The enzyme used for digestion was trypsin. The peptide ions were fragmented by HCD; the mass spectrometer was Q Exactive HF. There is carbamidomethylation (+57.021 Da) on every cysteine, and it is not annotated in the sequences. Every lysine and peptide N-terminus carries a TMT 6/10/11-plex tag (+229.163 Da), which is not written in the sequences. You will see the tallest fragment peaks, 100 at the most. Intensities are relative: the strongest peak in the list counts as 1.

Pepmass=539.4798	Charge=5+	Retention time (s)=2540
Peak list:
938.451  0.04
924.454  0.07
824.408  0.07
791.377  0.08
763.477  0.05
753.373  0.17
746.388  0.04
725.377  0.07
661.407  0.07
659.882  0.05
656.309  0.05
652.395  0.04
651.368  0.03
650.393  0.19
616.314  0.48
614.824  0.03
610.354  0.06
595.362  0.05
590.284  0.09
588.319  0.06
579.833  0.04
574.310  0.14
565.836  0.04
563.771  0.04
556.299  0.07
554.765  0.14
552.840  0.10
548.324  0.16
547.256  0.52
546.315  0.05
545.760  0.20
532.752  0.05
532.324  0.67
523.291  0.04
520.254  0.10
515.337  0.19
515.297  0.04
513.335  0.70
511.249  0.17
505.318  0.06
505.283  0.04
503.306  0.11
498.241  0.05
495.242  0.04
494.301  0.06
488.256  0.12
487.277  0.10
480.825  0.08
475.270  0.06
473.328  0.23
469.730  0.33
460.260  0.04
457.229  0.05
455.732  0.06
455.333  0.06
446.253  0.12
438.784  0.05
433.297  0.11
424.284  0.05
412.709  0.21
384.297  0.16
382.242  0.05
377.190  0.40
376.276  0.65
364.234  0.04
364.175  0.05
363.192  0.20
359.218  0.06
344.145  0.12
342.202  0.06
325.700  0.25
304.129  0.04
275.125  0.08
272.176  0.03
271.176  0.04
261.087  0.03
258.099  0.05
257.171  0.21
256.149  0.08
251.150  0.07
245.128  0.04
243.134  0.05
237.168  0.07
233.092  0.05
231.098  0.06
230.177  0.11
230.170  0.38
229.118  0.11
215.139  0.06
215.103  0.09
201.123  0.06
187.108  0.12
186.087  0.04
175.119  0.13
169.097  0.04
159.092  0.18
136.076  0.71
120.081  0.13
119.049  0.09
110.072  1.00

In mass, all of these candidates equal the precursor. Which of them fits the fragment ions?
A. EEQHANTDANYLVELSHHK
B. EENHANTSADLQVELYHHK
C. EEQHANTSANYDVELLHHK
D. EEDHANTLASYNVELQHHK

C: EEQHANTSANYDVELLHHK. Matched b and y ions stand at 15 for A, 8 for B, 23 for C and 7 for D.

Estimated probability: 0.99
Peak labels: 376.28: y1 +K, 513.34: y2 +H, 257.17: y2^2, 650.39: y3 +H, 325.70: y3^2, 763.48: y4 +L, 382.24: y4^2, 438.78: y5^2 +L, 503.31: y6^2 +E, 552.84: y7^2 +V, 610.35: y8^2 +D, 523.29: y11^3 +ANY, 488.26: b2 +EE, 616.31: b3 +Q, 753.37: b4 +H, 377.19: b4^2, 824.41: b5 +A, 412.71: b5^2, 938.45: b6 +N, 469.73: b6^2, 520.25: b7^2 +T, 563.77: b8^2 +S, 656.31: b10^2 +AN, 494.30: y6-H2O^2, 511.25: b7-H2O^2, 554.77: b8-H2O^2, 590.28: b9-H2O^2, 460.26: a2, 588.32: a3, 725.38: a4, 186.09: int. AN, 187.11: int. DV-CO, 201.12: int. VE-CO, 215.10: int. DV, 215.14: int. EL-CO, 229.12: int. VE, 243.13: int. EL, 251.15: int. LH, 275.13: int. HH, 342.20: int. VEL, 344.15: int. DVE, 364.23: int. LLH, 457.23: int. DVEL, 110.07: imm. H, 136.08: imm. Y, 230.17: tag ion